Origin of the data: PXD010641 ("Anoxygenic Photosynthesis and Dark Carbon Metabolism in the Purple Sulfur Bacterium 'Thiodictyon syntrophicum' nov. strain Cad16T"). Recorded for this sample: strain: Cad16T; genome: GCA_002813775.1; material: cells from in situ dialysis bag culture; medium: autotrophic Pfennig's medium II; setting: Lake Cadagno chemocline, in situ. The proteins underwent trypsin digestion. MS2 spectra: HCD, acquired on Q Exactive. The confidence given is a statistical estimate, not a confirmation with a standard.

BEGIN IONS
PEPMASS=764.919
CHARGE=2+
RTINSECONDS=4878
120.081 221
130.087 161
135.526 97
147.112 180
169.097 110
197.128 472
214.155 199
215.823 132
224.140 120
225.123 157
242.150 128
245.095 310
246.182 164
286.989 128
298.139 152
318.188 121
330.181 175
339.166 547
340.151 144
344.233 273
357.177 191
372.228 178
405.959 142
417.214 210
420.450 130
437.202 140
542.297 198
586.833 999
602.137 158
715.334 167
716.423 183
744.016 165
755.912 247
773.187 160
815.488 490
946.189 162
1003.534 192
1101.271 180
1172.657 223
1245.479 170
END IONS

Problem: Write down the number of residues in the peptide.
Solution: Peptide length = 13 residues.

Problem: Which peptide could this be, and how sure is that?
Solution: QLDPM[Oxidation]LVEEVIVK - 99%

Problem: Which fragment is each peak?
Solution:
- y1-NH3, 130.087
- y1, 147.112
- a2, 214.155
- b2-H2O, 224.140
- b2-NH3, 225.123
- b2, 242.150
- internal PM[Oxidation], 245.095
- y2, 246.182
- b3-H2O, 339.166
- b3-NH3, 340.151
- b3, 357.177
- b4-NH3, 437.202
- y10^2+, 586.833
- internal PM[Oxidation]LVEE, 715.334
- y6, 716.423
- precursor-H2O^2+, 755.912
- y7, 815.488
- y10, 1172.657